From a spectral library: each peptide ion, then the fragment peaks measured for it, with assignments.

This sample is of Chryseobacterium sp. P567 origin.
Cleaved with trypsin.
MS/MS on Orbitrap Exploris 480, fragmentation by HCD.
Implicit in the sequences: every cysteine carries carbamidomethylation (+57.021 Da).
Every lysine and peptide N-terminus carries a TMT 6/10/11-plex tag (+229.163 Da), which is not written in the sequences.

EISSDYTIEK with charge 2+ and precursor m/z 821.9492
- 110.071 = 4
- 136.076 = 2 imm. Y
- 175.119 = 5
- 176.159 = 3
- 188.160 = 3
- 201.124 = 2
- 202.078 = 16
- 210.088 = 2
- 230.170 = 37 cleaved tag
- 238.082 = 3
- 248.181 = 2
- 258.157 = 4
- 331.219 = 9 a1
- 359.213 = 29 b1
- 361.214 = 3
- 367.230 = 2
- 376.276 = 21 y1
- 444.303 = 4 a2
- 458.280 = 6
- 472.297 = 10 b2
- 505.318 = 13 y2
- 559.329 = 6 b3
- 571.365 = 3
- 575.306 = 4
- 618.404 = 6 y3
- 643.406 = 2
- 646.361 = 2 b4
- 719.450 = 6 y4
- 738.372 = 3
- 745.889 = 3
- 746.891 = 4
- 761.387 = 19 b5
- 771.464 = 2
- 780.902 = 2
- 788.402 = 3
- 788.907 = 37
- 789.909 = 100
- 799.936 = 3
- 812.946 = 9 p-H2O 2+
- 814.394 = 4
- 842.498 = 3
- 882.513 = 14 y5
- 924.446 = 5 b6
- 997.535 = 3 y6
- 1006.449 = 2
- 1007.469 = 4
- 1025.498 = 8 b7
- 1084.571 = 4 y7
- 1119.527 = 3
- 1120.552 = 4
- 1138.582 = 5 b8
- 1171.602 = 11 y8
- 1218.612 = 3
- 1220.604 = 4
- 1267.624 = 6 b9
- 1284.683 = 8 y9
- 1285.638 = 4
- 1413.727 = 4
- 1419.691 = 3
- 1420.687 = 6
- 1421.687 = 7
- 1467.744 = 4
- 1484.770 = 11
- 1485.767 = 24
Assignment confidence: firm, 99%

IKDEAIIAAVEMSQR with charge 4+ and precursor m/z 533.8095
- 115.086 = 2 AA-CO internal
- 120.081 = 13
- 136.076 = 11
- 143.082 = 2 AA internal
- 143.118 = 6 AV-CO internal
- 159.092 = 2
- 167.082 = 4
- 171.113 = 2 AV internal
- 175.119 = 9 y1
- 185.128 = 2 AI internal
- 201.123 = 4 VE-CO internal
- 202.078 = 44
- 216.098 = 3 SQ internal
- 225.166 = 3
- 229.118 = 4 VE internal
- 230.170 = 7 cleaved tag
- 233.095 = 2
- 268.141 = 1
- 269.124 = 1
- 286.151 = 3 y2-NH3
- 303.176 = 2 y2
- 314.135 = 2
- 337.122 = 2
- 373.184 = 4 y3-NH3
- 376.276 = 8
- 390.210 = 15 y3
- 408.273 = 15 b3 2+
- 421.174 = 1
- 458.796 = 2
- 472.292 = 2
- 472.794 = 23 b4 2+
- 473.332 = 2
- 494.316 = 11
- 503.241 = 2 y4-H2O
- 504.224 = 2 y4-NH3
- 507.815 = 2
- 508.265 = 2
- 508.313 = 59 b5 2+
- 508.362 = 2
- 521.200 = 1
- 521.250 = 28 y4
- 550.858 = 22
- 564.359 = 5
- 564.855 = 100 b6 2+
- 604.363 = 1
- 607.400 = 5
- 621.397 = 54 b7 2+
- 632.281 = 6 y5-H2O
- 635.362 = 3
- 650.293 = 38 y5
- 652.294 = 2
- 656.916 = 45 b8 2+
- 664.317 = 2
- 692.435 = 15 b9 2+
- 713.334 = 2
- 734.426 = 2
- 749.360 = 19 y6
- 809.416 = 1
- 820.396 = 12 y7
- 891.433 = 8 y8
- 1015.619 = 4 b5
- 1128.695 = 3 b6
- 1164.650 = 2
- 1747.233 = 1
Assignment confidence: firm, 99%

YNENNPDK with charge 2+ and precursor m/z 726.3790
- 144.073 = 3
- 144.184 = 4
- 155.126 = 3
- 173.150 = 13
- 186.153 = 8
- 202.078 = 16
- 230.170 = 98 cleaved tag
- 244.093 = 5 NE internal
- 330.271 = 4
- 365.239 = 14 a1
- 376.276 = 100 y1
- 393.234 = 28 b1
- 408.774 = 3
- 410.260 = 4
- 434.236 = 3
- 444.293 = 4
- 444.794 = 5
- 474.274 = 3 y2-NH3
- 479.276 = 3 a2
- 479.814 = 5
- 480.314 = 5
- 491.303 = 5 y2
- 507.277 = 16 b2
- 530.836 = 6
- 588.355 = 65 y3
- 595.359 = 8
- 595.860 = 12
- 608.324 = 13 a3
- 636.318 = 22 b3
- 653.342 = 3
- 659.879 = 5
- 660.379 = 14
- 685.374 = 5 y4-NH3
- 702.398 = 16 y4
- 703.873 = 4
- 717.380 = 14 p-H2O 2+
- 717.867 = 59 p-NH3 2+
- 722.366 = 6 a4
- 750.361 = 23 b4
- 767.388 = 4
- 799.413 = 5 y5-NH3
- 816.441 = 19 y5
- 819.384 = 4
- 836.409 = 13 a5
- 847.377 = 5 b5-NH3
- 864.404 = 48 b5
- 927.475 = 3 y6-H2O
- 945.483 = 9 y6
- 961.448 = 4
- 1042.506 = 4 y7-NH3
- 1059.539 = 22
- 1060.519 = 3
- 1076.484 = 50 b7
- 1094.494 = 11
- 1205.566 = 3
- 1222.590 = 17
- 1262.584 = 4
- 1278.613 = 6
- 1279.613 = 23
- 1293.677 = 4
- 1294.672 = 6
- 1295.629 = 19
- 1296.637 = 68
- 1297.635 = 91
Assignment confidence: firm, 99%

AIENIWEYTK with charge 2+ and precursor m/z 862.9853
- 110.071 = 9
- 120.081 = 15
- 136.076 = 22 imm. Y
- 159.092 = 16 imm. W
- 167.082 = 4
- 173.150 = 5
- 175.119 = 5
- 175.156 = 6
- 176.160 = 8
- 188.160 = 7
- 202.078 = 41
- 212.103 = 6
- 227.103 = 5
- 230.170 = 100 cleaved tag
- 244.093 = 5 EN internal
- 248.181 = 5
- 273.212 = 19 a1
- 301.207 = 43 b1
- 357.177 = 6 IEN internal
- 358.229 = 8
- 376.276 = 50 y1
- 386.296 = 13 a2
- 414.292 = 26 b2
- 433.298 = 11
- 471.314 = 11
- 477.323 = 24 y2
- 515.339 = 7 a3
- 543.333 = 31 b3
- 570.382 = 19
- 571.367 = 5
- 572.364 = 6
- 596.359 = 10
- 629.381 = 6 a4
- 640.388 = 40 y3
- 654.367 = 8
- 657.377 = 57 b4
- 699.423 = 10
- 710.406 = 7
- 713.430 = 4
- 733.443 = 9
- 742.465 = 21 a5
- 769.427 = 25 y4
- 770.461 = 43 b5
- 807.455 = 21
- 822.456 = 6
- 823.456 = 7
- 853.977 = 15 p-H2O 2+
- 854.472 = 19 p-NH3 2+
- 928.545 = 5 a6
- 936.543 = 4
- 955.508 = 47 y5
- 956.531 = 24 b6
- 1068.594 = 11 y6
- 1078.574 = 11
- 1085.581 = 30 b7
- 1182.632 = 15 y7
- 1248.645 = 11 b8
- 1311.679 = 16 y8
- 1349.690 = 6 b9
- 1424.761 = 9 y9
- 1495.800 = 11
- 1549.825 = 6
- 1566.838 = 18
- 1567.838 = 49
Assignment confidence: firm, 99%